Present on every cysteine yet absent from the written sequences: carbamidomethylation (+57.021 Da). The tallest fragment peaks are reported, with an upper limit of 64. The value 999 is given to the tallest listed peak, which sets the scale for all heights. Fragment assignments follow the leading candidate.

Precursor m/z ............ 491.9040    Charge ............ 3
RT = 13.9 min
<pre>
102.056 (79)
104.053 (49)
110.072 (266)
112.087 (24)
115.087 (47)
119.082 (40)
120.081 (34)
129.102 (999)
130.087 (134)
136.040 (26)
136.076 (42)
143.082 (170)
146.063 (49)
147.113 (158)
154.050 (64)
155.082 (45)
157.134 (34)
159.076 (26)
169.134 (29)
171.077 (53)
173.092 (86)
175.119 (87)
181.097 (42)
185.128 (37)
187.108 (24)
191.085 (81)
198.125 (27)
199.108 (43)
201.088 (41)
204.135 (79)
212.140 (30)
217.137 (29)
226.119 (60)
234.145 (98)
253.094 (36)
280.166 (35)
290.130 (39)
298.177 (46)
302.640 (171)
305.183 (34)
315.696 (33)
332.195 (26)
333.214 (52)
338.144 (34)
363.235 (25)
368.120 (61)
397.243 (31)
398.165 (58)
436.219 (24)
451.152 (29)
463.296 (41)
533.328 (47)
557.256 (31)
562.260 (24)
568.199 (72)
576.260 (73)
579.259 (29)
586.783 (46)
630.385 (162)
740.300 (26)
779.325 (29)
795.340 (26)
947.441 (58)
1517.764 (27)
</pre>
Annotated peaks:
mz,ion
102.056,E immonium
104.053,M immonium
129.102,y_1-H2O
130.087,y_1-NH3
146.063,a_1
147.113,y_1
187.108,y_2-NH3
204.135,y_2
332.195,y_3
576.260,y_5
586.783,y_11^2+
947.441,y_9
Candidate peptides: {"[Acetyl]-MKPQGDAKEDQGK": 0.95}
Modifications: acetylation on the N-terminus; Share of listed intensity explained: 39%; Bonds covered: 6 of 12; Source protein: Heterolocus tagous nuclear ribonucleoprotein A1 (EmuJ_000807100, A0A068Y6U5); Position in protein: 1-13

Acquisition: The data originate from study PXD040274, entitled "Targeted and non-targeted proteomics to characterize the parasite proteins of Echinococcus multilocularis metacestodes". organism=Echinococcus multilocularis. Digestion protease: trypsin. Fragmentation method: HCD.